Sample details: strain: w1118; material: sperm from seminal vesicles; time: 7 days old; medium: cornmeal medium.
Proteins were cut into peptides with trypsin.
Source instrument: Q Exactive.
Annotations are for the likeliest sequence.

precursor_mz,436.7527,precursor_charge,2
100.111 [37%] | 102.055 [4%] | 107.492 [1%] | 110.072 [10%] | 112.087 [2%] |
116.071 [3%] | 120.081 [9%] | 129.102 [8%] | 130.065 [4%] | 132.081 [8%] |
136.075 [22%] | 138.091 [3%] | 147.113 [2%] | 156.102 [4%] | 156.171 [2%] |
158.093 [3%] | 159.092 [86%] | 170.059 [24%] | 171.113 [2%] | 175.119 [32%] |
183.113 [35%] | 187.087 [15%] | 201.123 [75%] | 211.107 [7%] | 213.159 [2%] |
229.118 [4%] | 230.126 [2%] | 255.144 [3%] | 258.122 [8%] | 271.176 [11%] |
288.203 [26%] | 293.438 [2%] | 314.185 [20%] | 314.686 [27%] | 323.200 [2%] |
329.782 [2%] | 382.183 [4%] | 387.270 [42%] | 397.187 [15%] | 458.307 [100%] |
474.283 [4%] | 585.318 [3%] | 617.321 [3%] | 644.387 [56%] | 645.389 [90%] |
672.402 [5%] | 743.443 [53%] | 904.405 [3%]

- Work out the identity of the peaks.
  a(1) 102.06
imm(R-NH3) 112.09
y(1)-NH3 158.09
imm(W) 159.09
internal AV 171.11
y(1) 175.12
a(2) 201.12
b(2)-H2O 211.11
internal VI 213.16
b(2) 229.12
internal WA-CO 230.13
internal WA 258.12
y(2)-NH3 271.18
y(2) 288.20
y(5)-NH3^2+ 314.19
y(3) 387.27
b(3)-H2O 397.19
y(4) 458.31
y(5) 644.39

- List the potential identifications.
  EVWAVIR (0.99)

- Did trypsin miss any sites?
  None.

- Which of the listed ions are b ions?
  b2.

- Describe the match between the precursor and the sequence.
  Referenced to the computed m/z of 436.7531, the error is -0.8 ppm.

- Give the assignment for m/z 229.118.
  m/z 229.118: b(2), the first 2 residues (EV), charge 1+.